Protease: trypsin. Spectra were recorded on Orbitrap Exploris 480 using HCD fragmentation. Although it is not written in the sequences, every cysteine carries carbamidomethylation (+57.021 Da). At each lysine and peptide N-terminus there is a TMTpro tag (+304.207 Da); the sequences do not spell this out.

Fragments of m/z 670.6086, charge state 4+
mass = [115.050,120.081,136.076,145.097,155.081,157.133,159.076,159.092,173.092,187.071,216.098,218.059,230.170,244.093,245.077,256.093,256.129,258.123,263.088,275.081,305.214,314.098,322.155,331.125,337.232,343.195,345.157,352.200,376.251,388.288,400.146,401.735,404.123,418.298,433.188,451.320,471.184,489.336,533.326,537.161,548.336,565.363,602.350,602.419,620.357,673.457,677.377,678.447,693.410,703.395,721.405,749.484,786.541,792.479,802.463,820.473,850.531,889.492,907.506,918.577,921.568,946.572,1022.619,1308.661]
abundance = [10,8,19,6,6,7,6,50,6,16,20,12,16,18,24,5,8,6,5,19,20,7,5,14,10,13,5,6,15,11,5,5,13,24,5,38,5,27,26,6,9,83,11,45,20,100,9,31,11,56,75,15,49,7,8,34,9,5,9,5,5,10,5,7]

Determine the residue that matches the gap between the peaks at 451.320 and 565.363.
Peak-to-peak difference 114.043; matches asparagine (N), residue mass 114.043.

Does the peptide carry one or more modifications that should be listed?
Negative.

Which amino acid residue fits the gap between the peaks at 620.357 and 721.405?
The two peaks differ by 101.048; this matches threonine (T), residue mass 101.048.

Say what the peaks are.
* 451.320 = y1 +K
* 565.363 = y2 +N
* 678.447 = y3 +I
* 749.484 = y4 +A
* 850.531 = y5 +T
* 921.568 = y6 +A
* 1022.619 = y7 +T
* 418.298 = b1 +I
* 533.326 = b2 +D
* 620.357 = b3 +S
* 721.405 = b4 +T
* 820.473 = b5 +V
* 907.506 = b6 +S
* 1308.661 = b10
* 548.336 = y2-NH3
* 677.377 = y9-H2O++
* 602.350 = b3-H2O
* 703.395 = b4-H2O
* 802.463 = b5-H2O
* 889.492 = b6-H2O
* 693.410 = a4
* 792.479 = a5
* 145.097 = int(TA-CO)
* 155.081 = int(TA-H2O)
* 159.076 = int(SA)
* 173.092 = int(TA)
* 216.098 = int(SQ)
* 244.093 = int(QD)
* 258.123 = int(AW)
* 331.125 = int(SQD)
* 345.157 = int(SAW)
* 136.076 = immonium Y
* 159.092 = immonium W
* 305.214 = whole tag

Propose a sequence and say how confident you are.
* IDSTVSQDSAWYTATAINK	99%

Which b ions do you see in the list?
b1, b2, b3, b4, b5, b6 and b10.

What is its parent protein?
Titin (TTN, Q8WZ42), residues 1617 to 1635.